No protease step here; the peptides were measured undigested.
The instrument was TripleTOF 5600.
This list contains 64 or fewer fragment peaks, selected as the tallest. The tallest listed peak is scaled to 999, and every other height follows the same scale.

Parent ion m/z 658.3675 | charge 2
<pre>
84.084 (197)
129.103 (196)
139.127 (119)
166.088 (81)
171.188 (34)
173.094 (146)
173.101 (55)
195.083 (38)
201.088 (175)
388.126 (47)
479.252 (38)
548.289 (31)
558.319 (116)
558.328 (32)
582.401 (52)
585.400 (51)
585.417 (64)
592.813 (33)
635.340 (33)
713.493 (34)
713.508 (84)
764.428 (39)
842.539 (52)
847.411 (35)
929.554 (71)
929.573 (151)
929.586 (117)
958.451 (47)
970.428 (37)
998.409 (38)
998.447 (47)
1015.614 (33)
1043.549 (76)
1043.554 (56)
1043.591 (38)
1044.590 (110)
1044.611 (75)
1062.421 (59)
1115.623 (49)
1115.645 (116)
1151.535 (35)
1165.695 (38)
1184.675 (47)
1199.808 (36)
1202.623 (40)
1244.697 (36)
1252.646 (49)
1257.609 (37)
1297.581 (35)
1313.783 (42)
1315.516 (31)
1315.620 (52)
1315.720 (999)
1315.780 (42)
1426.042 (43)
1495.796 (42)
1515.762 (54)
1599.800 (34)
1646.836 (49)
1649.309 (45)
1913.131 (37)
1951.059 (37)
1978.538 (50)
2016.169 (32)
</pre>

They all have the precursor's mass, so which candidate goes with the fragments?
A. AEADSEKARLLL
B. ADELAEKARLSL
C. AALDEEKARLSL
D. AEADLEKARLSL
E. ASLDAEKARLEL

Option A: AEADSEKARLLL.

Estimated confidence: 99%
What each peak is: 173.094 [a2+], 201.088 [b2+], 558.328 [y10++], 585.400 [y5+], 592.813 [b11++], 713.508 [y6+], 842.539 [y7+], 929.573 [y8+], 958.451 [b9+], 1044.611 [y9+], 1115.645 [y10+], 1244.697 [y11+], 1315.720 [precursor+]